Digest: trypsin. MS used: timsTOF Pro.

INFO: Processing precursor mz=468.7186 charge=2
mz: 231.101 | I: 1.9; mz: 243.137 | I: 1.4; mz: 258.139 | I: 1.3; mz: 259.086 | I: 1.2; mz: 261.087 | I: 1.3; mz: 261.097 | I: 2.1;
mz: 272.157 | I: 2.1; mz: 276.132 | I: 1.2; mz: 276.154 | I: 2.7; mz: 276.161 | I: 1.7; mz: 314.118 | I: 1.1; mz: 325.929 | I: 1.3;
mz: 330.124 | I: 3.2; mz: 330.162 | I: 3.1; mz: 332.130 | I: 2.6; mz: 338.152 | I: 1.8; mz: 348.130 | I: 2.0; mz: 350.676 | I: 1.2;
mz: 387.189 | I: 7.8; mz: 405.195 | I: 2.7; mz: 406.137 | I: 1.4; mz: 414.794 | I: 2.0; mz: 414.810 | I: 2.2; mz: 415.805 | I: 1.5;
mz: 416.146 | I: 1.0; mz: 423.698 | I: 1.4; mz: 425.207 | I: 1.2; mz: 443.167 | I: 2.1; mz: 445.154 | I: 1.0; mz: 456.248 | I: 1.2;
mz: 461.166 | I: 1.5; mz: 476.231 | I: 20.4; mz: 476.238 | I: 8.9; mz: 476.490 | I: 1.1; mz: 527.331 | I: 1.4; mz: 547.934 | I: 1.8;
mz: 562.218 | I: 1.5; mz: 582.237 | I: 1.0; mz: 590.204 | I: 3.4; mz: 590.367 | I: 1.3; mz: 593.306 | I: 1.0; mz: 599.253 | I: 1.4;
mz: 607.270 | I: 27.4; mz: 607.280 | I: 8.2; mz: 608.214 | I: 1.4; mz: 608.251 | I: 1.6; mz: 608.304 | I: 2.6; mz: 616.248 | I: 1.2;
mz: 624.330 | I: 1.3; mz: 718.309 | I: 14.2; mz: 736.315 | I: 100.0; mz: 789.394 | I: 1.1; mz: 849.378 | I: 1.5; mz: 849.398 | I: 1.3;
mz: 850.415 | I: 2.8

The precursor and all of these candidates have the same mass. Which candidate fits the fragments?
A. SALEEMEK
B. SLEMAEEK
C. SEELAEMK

Chosen: B (SLEMAEEK). A count of matched b and y ions gives 4 for A, 8 for B and 2 for C.

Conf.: secure, 99%
Marked peaks:
ion	m/z
y6	736.32
y6-H2O	718.31
y4	476.24
y5	607.28
y3-H2O	387.19
b3	330.16
y3	405.20
y2	276.15
int(EMAE)	461.17
y7	849.40
y7^2	425.21